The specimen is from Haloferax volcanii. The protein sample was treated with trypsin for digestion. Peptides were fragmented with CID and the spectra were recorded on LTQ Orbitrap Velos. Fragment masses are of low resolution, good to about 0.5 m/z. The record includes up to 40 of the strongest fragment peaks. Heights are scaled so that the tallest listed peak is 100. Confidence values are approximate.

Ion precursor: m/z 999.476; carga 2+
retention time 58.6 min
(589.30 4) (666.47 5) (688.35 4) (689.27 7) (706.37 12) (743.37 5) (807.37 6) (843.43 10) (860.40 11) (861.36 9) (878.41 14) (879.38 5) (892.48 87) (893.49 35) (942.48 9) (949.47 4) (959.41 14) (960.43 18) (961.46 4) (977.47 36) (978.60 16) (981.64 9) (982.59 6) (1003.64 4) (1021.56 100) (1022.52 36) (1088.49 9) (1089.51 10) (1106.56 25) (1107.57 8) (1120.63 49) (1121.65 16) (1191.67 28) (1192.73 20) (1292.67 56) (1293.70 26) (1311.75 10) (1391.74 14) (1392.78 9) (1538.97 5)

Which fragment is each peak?
m/z 666.47: y6
m/z 892.48: y8 +PE
m/z 1021.56: y9 +E
m/z 1120.63: y10 +V
m/z 1191.67: y11 +A
m/z 1292.67: y12 +T
m/z 1391.74: y13 +V
m/z 1538.97: y14 +F
m/z 942.48: y17 2+ +EDT
m/z 706.37: b6
m/z 807.37: b7 +T
m/z 878.41: b8 +A
m/z 977.47: b9 +V
m/z 1106.56: b10 +E
m/z 1003.64: y9-H2O
m/z 589.30: b5-H2O
m/z 688.35: b6-H2O
m/z 689.27: b6-NH3
m/z 860.40: b8-H2O
m/z 959.41: b9-H2O
m/z 960.43: b9-NH3
m/z 1088.49: b10-H2O
m/z 1089.51: b10-NH3
m/z 949.47: a9
m/z 879.38: b8 iso1
m/z 893.49: y8 iso1
m/z 961.46: b9-NH3 iso1
m/z 978.60: b9 iso1
m/z 1022.52: y9 iso1
m/z 1107.57: b10 iso1
m/z 1121.65: y10 iso1
m/z 1192.73: y11 iso1
m/z 1293.70: y12 iso1
m/z 1392.78: y13 iso1

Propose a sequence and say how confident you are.
* NEDTFVTAVEPEGSLYAR (confidence 0.99)

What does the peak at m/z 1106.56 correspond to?
At m/z 1106.56: b10, corresponding to the first 10 residues (NEDTFVTAVE), charge 1+.